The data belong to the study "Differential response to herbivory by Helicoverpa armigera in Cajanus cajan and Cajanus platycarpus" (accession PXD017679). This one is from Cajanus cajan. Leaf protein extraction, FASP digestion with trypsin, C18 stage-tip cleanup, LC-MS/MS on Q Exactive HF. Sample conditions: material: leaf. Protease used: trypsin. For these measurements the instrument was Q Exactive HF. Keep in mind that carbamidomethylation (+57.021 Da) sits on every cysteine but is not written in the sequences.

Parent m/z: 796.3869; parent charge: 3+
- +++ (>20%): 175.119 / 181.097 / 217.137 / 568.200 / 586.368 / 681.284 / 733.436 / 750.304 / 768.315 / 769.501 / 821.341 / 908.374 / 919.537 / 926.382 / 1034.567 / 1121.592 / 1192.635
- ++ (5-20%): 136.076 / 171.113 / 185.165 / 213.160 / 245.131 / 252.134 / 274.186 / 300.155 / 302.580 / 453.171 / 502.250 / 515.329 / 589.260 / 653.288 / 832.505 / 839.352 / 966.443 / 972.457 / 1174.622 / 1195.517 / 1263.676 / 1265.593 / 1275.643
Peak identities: {"733.436": "y6", "1121.592": "y10", "908.374": "b9-H2O", "926.382": "b9", "568.200": "b5", "681.284": "b6", "821.341": "b8-H2O", "919.537": "y8", "1034.567": "y9", "1192.635": "y11", "175.119": "y1", "750.304": "b7-H2O", "768.315": "b7", "586.368": "y5", "589.260": "b12-H2O²⁺", "839.352": "b8", "832.505": "y7", "213.160": "int. LV", "185.165": "int. LV-CO", "453.171": "b4", "274.186": "y2", "653.288": "a6", "515.329": "y4", "1195.517": "b12", "1263.676": "y12", "1174.622": "y11-H2O"}
Interpretation: [Acetyl]-ASHDDISASPTAASDSVFAQLVR (99%)
Molecular formula: C101H159N29O38 | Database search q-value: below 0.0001 | Organism: Cajanus cajan | Precursor neutral mass: 2386.139 Da | Order taken from the database: A1-D4, P10-T11, Q20-L21